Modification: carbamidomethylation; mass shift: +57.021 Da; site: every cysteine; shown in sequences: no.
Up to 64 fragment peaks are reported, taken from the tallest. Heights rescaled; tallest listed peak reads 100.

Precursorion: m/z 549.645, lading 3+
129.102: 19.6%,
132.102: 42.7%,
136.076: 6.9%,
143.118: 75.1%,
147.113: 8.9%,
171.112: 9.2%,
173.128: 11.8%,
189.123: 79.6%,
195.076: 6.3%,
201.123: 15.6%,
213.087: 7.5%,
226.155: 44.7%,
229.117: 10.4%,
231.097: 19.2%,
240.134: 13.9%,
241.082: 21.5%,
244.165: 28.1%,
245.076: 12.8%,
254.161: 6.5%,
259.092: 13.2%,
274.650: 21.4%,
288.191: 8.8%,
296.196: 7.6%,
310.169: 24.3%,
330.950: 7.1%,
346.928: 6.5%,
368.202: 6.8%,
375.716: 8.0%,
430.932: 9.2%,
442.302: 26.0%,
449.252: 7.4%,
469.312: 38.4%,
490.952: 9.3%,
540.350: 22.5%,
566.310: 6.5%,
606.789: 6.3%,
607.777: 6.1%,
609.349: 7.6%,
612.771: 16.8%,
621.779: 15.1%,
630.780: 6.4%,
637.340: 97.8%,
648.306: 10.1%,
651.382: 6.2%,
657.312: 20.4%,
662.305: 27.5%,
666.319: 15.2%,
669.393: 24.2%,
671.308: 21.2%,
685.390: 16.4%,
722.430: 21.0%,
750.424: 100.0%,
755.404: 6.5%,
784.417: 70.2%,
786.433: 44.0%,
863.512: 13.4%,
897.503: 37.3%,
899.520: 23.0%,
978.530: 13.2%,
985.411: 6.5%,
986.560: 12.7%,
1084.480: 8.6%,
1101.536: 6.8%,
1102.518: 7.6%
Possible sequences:
1. RPNPTAILDEAPKPK, probability 0.99
Modified residues: none | Formula: C73H123N21O22 | Intensity explained: 50% | Backbone bonds with an ion: 10 of 14 | Source protein: Splicing factor YJU2 (YJU2, Q9BW85) | Protein positions: 227-241 | Observed mass: 1645.913 Da | Stretches of unproven order: R1-P2, P4-A6, P12-K13
Fragment assignments: 129.102 = y1-H2O+ | 147.113 = y1+ | 201.123 = int LD-CO | 226.155 = y2-H2O+ | 229.117 = int LD | 244.165 = y2+ | 245.076 = int DE | 254.161 = b2+ | 274.650 = b5-H2O++ | 310.169 = b6-H2O++ | 368.202 = b3+ | 375.716 = b7++ | 449.252 = y8++ | 469.312 = y4+ | 540.350 = y5+ | 609.349 = a6+ | 637.340 = b6+ | 651.382 = y6-H2O+ | 669.393 = y6+ | 722.430 = a7+ | 750.424 = b7+ | 784.417 = y7+ | 863.512 = b8+ | 897.503 = y8+ | 978.530 = b9+

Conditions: The sample material stems from Homo sapiens. Peptides were fragmented with HCD.